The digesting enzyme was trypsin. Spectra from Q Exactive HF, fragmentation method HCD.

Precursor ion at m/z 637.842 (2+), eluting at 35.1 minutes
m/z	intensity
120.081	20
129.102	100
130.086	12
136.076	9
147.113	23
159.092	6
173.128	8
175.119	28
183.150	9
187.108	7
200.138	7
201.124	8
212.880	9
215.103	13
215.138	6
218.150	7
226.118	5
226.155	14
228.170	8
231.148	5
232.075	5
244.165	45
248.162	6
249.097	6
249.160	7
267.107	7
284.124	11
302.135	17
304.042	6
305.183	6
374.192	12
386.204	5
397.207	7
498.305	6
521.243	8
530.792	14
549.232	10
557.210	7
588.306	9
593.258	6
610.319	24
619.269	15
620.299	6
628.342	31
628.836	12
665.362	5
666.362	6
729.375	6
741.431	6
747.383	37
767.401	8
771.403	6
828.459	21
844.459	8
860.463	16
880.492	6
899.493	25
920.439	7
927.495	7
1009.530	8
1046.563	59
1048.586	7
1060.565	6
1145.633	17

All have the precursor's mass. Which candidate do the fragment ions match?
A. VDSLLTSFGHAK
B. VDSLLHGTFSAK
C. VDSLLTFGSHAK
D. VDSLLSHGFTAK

Option B, VDSLLHGTFSAK.

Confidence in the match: near certain, 99%
Identified fragments:
  120.081 imm. F
  129.102 y1-H2O
  130.086 y1-NH3
  147.113 y1
  187.108 a2
  200.138 y2-H2O
  201.124 y2-NH3
  215.103 b2
  218.150 y2
  284.124 b3-H2O
  302.135 b3
  305.183 y3
  374.192 y7++
  397.207 b4-H2O
  530.792 y10++
  588.306 y11++
  610.319 y6
  628.836 precursor-H2O++
  665.362 b6
  747.383 y7
  860.463 y8